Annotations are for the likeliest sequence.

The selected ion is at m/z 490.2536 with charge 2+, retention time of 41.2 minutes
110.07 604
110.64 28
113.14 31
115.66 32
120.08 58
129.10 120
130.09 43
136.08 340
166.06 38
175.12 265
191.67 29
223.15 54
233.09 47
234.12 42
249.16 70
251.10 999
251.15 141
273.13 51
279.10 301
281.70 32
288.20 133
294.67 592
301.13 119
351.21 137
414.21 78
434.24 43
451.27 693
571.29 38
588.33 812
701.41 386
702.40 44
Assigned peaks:
mz,ion
175.12,y1 +R
288.20,y2 +I
451.27,y3 +Y
588.33,y4 +H
294.67,y4²⁺
701.41,y5 +L
351.21,y5²⁺
279.10,b2 +DY
434.24,y3-NH3
251.10,a2
223.15,int. LH-CO
251.15,int. LH
273.13,int. HY-CO
301.13,int. HY
414.21,int. YLH
110.07,imm H
136.08,imm Y
Top candidate: DYLHYIR 99%
Molecular formula: C46H66N12O12
Calculated mass: 978.4923 Da
Error: +0.3 ppm
Share of listed intensity explained: 90%
Backbone bonds with an ion: 5 of 6
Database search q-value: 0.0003
Source protein: Small ribosomal subunit protein uS17 (RPS11, P62280)
Organism: Homo sapiens
Observed mass: 978.493 Da

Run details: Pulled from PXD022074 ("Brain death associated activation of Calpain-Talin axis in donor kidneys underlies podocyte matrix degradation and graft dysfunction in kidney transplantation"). Species: Homo sapiens. Sample conditions: run type: fraction series; material: kidney cortex biopsy, pooled; fraction: gel slice 20. Peptides were produced with trypsin as the protease. Run on Q Exactive HF.